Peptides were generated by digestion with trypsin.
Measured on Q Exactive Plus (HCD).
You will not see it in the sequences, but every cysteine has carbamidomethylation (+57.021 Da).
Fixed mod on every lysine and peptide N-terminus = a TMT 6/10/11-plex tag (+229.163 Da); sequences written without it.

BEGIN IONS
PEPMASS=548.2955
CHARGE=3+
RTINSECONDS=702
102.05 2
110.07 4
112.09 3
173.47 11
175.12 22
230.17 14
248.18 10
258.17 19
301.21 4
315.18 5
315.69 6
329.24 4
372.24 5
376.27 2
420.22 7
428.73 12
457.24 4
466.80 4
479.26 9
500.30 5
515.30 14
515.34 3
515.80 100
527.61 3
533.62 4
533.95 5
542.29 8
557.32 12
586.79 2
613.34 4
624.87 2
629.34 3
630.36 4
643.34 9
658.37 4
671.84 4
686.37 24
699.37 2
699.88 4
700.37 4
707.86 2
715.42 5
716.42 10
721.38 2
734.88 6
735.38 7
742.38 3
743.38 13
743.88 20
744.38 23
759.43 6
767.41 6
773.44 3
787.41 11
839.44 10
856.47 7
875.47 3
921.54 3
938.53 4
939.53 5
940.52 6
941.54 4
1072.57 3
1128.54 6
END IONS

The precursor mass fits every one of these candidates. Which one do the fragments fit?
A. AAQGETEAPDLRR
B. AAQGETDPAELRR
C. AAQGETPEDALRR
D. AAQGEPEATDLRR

The answer is C. For the b and y ions, the match counts are 12 for A, 12 for B, 17 for C and 9 for D.

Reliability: very strong, 99%
Fragment matches:
686.37 → b5
175.12 → y1
258.17 → y4(2+)
230.17 → intact tag
428.73 → y7(2+)
557.32 → b4
787.41 → b6
839.44 → y7-17
479.26 → y8(2+)
542.29 → parent-18(3+)
856.47 → y7
735.38 → b12(2+)+i
420.22 → y7-17(2+)
315.69 → y5(2+)
1128.54 → b9
734.88 → b12(2+)
500.30 → b3
372.24 → b2
613.34 → y5-17
671.84 → y12(2+)
658.37 → a5
301.21 → b1
630.36 → y5
742.38 → y6-17
515.34 → y4
112.09 → imm(R-17)
102.05 → imm(E)